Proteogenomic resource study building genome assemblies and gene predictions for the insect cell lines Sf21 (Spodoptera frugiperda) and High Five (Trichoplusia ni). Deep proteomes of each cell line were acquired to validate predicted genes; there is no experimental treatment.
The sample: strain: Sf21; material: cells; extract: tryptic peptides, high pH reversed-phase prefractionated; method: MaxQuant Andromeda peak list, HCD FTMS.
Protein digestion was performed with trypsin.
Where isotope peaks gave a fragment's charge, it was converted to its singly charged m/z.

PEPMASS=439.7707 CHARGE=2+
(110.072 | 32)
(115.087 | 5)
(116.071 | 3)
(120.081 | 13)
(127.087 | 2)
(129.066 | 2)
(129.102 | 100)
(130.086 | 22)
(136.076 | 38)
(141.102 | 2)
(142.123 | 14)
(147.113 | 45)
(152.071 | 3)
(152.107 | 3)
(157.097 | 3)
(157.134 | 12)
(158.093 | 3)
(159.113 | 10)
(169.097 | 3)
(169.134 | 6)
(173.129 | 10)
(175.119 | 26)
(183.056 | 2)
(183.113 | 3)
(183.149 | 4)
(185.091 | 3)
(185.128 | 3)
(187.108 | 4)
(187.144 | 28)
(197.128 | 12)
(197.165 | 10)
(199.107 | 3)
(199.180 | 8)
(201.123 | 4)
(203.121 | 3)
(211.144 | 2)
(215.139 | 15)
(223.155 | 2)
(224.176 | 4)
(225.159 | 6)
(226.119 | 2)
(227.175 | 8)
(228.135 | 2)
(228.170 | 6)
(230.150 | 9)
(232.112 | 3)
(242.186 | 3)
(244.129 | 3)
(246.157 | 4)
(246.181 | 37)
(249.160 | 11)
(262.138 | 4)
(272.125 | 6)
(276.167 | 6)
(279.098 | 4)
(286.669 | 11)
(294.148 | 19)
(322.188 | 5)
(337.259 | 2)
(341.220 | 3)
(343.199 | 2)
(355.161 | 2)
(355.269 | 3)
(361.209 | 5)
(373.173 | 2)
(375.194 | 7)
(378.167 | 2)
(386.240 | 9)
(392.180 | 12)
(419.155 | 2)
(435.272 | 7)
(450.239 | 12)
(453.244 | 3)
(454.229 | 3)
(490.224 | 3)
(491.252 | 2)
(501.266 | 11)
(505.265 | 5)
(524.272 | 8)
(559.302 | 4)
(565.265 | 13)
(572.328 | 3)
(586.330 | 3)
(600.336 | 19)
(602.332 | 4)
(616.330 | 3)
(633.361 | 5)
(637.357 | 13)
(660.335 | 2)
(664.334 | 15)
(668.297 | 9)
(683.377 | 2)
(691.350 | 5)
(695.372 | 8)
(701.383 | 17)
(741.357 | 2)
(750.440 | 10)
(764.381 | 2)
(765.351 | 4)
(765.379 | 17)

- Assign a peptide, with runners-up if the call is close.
  LKIYDVK, 98%

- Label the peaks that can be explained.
  y1 147.113
y2 246.181
y3 361.209
y4 524.272
y5 637.357
b2 242.186
b3 355.269
b5 633.361
y1-H2O 129.102
y1-NH3 130.086
y2-H2O 228.170
y3-H2O 343.199
b2-H2O 224.176
b2-NH3 225.159
b3-H2O 337.259
b5-NH3 616.330
internal YDV 378.167
internal IYD 392.180
internal IYDV 491.252
immonium Y 136.076

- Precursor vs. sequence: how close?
  A theoretical m/z of 439.7709 puts the error at -0.5 ppm.

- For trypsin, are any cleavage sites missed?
  1 (after K2).

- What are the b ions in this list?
  b2, b3 and b5.

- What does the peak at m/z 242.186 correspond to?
  Identity of m/z 242.186: b2 - the first 2 residues (LK), charge 1+.